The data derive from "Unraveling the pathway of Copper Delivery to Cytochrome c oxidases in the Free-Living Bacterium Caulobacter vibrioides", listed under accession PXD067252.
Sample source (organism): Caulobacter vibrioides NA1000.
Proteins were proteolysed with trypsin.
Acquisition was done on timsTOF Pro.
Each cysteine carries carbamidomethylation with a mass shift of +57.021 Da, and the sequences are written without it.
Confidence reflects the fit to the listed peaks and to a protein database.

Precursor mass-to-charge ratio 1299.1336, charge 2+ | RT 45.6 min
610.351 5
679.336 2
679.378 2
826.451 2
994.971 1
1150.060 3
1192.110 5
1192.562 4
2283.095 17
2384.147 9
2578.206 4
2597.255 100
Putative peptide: NVTPGPIFEYAQDSNTALFDIER
Match probability: 60%
Runners-up: something unlisted [40%]
Ions assigned: 679.336 is y5; 679.378 is b7; 826.451 is b8; 1192.562 is y21++; 2283.095 is y20; 2384.147 is y21; 2597.255 is parent